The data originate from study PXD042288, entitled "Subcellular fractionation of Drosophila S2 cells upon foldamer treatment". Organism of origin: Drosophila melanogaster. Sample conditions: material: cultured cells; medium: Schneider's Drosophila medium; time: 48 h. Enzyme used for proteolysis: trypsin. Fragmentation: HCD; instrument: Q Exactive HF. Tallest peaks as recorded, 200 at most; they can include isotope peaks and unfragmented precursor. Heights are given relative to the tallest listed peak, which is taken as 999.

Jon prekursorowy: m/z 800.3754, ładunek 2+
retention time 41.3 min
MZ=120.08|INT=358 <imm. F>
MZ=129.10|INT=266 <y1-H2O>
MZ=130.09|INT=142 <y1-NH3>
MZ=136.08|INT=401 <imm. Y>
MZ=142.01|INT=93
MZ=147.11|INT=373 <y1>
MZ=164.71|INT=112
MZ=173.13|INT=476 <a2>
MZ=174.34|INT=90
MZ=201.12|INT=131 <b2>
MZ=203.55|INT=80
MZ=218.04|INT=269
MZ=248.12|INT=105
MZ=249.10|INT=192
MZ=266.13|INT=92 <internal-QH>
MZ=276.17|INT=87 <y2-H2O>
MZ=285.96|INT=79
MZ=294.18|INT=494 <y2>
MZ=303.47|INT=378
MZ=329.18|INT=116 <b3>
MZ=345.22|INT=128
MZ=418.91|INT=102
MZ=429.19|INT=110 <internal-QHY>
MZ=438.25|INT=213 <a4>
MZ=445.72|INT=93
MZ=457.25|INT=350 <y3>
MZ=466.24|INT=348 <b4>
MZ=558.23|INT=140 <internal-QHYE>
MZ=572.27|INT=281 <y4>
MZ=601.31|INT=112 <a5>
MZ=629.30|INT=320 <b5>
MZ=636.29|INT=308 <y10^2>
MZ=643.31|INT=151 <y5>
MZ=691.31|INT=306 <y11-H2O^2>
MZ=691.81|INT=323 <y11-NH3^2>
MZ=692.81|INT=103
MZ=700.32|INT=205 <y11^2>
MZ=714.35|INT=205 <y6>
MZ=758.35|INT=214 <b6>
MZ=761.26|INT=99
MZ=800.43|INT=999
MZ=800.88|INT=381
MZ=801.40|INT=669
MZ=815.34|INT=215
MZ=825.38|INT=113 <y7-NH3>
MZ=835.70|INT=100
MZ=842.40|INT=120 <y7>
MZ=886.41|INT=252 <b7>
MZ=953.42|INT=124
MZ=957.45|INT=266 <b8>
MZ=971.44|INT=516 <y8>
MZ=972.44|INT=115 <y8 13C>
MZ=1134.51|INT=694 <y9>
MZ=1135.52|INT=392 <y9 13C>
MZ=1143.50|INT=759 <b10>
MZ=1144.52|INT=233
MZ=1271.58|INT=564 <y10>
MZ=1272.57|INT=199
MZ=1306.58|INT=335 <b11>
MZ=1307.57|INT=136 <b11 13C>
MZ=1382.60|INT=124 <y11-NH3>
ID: SIQHYEQAADYFK
Probability: 0.99
Lower-ranked matches: -
PTMs: none; Theoretical neutral mass: 1598.7365 Da; Precursor error: -0.2 ppm; Intensity explained: 69%; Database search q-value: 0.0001; Source protein: Alpha-soluble NSF attachment protein (alphaSnap, Q23983); Location: 139-151; Protein's organism: Drosophila melanogaster; Neutral mass: 1598.736 Da